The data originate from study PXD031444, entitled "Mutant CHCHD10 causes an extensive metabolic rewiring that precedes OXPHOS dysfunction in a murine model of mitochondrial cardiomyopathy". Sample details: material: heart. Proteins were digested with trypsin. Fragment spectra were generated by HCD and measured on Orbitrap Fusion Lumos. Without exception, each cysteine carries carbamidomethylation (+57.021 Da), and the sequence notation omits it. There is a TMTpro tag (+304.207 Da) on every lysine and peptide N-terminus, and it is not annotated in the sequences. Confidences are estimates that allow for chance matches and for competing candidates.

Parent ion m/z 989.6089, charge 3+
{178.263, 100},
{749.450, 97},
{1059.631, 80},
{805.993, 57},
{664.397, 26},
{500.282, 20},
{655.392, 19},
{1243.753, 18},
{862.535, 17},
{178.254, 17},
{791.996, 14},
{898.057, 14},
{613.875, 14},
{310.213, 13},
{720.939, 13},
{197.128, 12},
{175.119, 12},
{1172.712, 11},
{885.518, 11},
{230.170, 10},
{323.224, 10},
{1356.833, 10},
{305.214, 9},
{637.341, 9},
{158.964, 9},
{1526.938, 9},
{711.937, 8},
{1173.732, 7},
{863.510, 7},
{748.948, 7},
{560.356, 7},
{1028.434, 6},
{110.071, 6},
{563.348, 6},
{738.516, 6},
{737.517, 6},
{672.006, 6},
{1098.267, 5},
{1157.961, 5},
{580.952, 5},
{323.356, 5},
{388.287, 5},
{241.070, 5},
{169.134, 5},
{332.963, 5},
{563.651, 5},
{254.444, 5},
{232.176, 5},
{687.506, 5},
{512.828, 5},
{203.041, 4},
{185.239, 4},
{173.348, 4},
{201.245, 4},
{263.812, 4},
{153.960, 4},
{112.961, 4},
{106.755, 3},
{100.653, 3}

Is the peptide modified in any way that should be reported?
No modification to report.

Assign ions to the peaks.
- 175.119: y1 +R
- 500.282: y4 +PID
- 637.341: y5 +H
- 863.510: y7 +II
- 1059.631: y9 +PV
- 1172.712: y10 +I
- 1243.753: y11 +A
- 1356.833: y12 +L
- 1526.938: y14 +GL
- 737.517: b1 +K
- 512.828: b3(2+) +WT
- 563.348: b4(2+) +T
- 613.875: b5(2+) +T
- 664.397: b6(2+) +T
- 720.939: b7(2+) +L
- 749.450: b8(2+) +G
- 805.993: b9(2+) +L
- 862.535: b10(2+) +L
- 898.057: b11(2+) +A
- 655.392: b6-H2O(2+)
- 711.937: b7-H2O(2+)
- 169.134: int(PV-CO)
- 197.128: int(PV)
- 310.213: int(IPV)
- 560.356: int(PVIIH)
- 110.071: imm H
- 305.214: tag ion

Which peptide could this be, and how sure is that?
KWTTTTLGLLAIPVIIHPIDR - high, 99%

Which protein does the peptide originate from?
Mitochondrial fission process protein 1 (Mtfp1, Q9CRB8), residues 123 to 143.

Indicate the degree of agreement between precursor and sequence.
The expected m/z is 989.6065, making the error +2.4 ppm.

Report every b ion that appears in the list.
b1, b3, b4, b5, b6, b7, b8, b9, b10 and b11.

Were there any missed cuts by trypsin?
The count is 1, after K1.